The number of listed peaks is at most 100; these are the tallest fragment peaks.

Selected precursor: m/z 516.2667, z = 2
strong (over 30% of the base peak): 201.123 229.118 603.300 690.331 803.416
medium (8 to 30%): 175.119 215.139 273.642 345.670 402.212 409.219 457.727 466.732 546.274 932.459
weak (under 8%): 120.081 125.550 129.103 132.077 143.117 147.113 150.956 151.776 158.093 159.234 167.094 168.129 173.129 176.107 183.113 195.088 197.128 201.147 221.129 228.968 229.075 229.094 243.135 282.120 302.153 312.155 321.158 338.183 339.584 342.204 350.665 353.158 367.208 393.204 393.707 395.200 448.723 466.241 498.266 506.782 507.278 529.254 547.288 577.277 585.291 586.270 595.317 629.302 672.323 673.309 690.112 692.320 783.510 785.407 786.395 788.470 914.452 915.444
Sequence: VEISGHAYR [secure]
Modified residues: none | Precursor mass error: -0.7 ppm | Share of listed intensity explained: 87% | Bond coverage: 8 of 8 | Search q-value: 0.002 | Measured neutral mass: 1030.519 Da | Order not shown by the fragments: none
Assignments: 175.119 y1, 338.183 y2, 409.219 y3, 546.274 y4, 273.642 y4²⁺, 603.300 y5, 302.153 y5²⁺, 690.331 y6, 345.670 y6²⁺, 803.416 y7, 402.212 y7²⁺, 932.459 y8, 466.732 y8²⁺, 229.118 b2, 342.204 b3, 158.093 y1-NH3, 321.158 y2-NH3, 529.254 y4-NH3, 586.270 y5-NH3, 672.323 y6-H2O, 673.309 y6-NH3, 785.407 y7-H2O, 786.395 y7-NH3, 393.204 y7-H2O²⁺, 914.452 y8-H2O, 457.727 y8-H2O²⁺, 201.123 a2, 167.094 GH-CO internal, 195.088 GH internal, 215.139 EI-CO internal, 243.135 EI internal, 282.120 SGH internal, 353.158 SGHA internal

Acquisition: Sample details: organism: Metallosphaera javensis and Candidatus Micrarchaeota ARM-1; material: whole cells; treatment: co-culture with symbiont ARM-1. Protease for the digest: trypsin. Measured on Orbitrap Exploris 480 (HCD).